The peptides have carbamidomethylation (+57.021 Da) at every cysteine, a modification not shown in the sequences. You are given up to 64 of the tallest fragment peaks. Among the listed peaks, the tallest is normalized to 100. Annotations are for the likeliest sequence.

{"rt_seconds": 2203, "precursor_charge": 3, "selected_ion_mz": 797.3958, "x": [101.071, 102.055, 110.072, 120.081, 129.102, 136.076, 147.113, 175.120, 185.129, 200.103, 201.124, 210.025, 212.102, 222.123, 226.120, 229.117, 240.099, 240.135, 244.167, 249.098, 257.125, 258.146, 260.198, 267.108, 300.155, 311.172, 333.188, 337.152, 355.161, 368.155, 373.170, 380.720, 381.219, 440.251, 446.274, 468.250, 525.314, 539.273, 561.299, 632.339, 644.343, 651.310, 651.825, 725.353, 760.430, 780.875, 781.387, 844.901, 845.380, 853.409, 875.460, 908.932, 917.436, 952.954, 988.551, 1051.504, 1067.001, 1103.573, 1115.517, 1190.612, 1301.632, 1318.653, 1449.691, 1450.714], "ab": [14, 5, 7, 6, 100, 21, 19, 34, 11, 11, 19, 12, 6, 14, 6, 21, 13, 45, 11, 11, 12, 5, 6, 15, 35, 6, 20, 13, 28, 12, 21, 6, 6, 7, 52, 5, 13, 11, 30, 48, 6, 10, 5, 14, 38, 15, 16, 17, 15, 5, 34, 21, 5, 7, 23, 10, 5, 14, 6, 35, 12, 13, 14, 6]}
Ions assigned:
446.274	y(4)
632.339	y(6)
240.135	b(2)-H2O
760.430	y(7)
300.155	int(DLA)
1190.612	y(11)
875.460	y(8)
175.120	y(1)
561.299	y(5)
355.161	b(3)-H2O
988.551	y(9)
373.170	b(3)
908.932	y(16)-NH3++
229.117	int(DL)
333.188	y(3)
201.124	int(LS)
844.901	y(15)-NH3++
780.875	y(14)-NH3++
725.353	y(13)++
1103.573	y(10)
101.071	immonium Q
1449.691	y(13)
1318.653	y(12)
257.125	int(QQ)
1301.632	y(12)-NH3
185.129	int(LA)
539.273	b(5)-H2O
200.103	int(AQ)
651.310	y(12)-NH3++
952.954	y(17)++
380.720	y(7)++
468.250	b(4)-H2O
917.436	y(16)++
853.409	y(15)++
1067.001	y(19)++
102.055	a(1)
258.146	b(2)
Possible sequences: {"EKDLAQQQMQSDLDKADLSAR": "99%"}
Formula: C97H164N30O38S
Mass error: +4.7 ppm
Matched intensity: 66%
Backbone bonds with an ion: 17 of 20
Organism: Homo sapiens

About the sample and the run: Taxon: Homo sapiens. Experimental condition: material: purified centrosomes; extract: centrosome fraction; method: nanoLC-MS/MS, Q Exactive. Proteolytic enzyme: trypsin. The fragments were produced by HCD.